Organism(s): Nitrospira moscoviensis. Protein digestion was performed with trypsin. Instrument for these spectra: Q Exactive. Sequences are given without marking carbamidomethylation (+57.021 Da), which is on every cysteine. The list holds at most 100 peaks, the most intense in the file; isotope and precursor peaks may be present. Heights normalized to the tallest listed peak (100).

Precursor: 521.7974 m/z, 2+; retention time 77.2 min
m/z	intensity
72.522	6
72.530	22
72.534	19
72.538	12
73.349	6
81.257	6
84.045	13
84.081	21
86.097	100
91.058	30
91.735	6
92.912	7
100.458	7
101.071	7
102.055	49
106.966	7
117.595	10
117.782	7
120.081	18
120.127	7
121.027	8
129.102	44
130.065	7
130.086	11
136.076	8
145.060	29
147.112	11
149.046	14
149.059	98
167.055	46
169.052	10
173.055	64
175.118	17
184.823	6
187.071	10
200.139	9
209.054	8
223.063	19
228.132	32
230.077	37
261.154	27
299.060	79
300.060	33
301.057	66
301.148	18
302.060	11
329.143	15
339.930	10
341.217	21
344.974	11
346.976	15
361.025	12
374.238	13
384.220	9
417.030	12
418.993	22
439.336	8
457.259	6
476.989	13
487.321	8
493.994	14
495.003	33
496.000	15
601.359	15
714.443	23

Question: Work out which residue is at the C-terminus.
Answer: Lysine, K.

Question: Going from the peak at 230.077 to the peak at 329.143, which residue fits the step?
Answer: The spacing of 99.066 matches valine (V), whose residue mass is 99.068.

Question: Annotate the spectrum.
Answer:
147.112	y1 +K
261.154	y2 +N
374.238	y3 +L
487.321	y4 +L
601.359	y5 +N
714.443	y6 +I
173.055	b1 +(carb)-E
230.077	b2 +G
329.143	b3 +V
129.102	y1-H2O
130.086	y1-NH3
145.060	a1
301.148	a3
341.217	internal INL
384.220	internal GVIN
84.045	imm E-H2O
84.081	imm K-NH3
86.097	imm L/I
102.055	imm E

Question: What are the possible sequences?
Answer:
1. (carb)-EGVINLLNK, 90%

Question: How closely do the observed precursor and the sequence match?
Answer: Theoretical m/z = 521.7982, thus error = -1.5 ppm.

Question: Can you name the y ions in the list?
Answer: y1, y2, y3, y4, y5 and y6.

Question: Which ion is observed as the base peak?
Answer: The peak at m/z 86.097 is the ion imm L/I, which here means the immonium ion of leucine or isoleucine.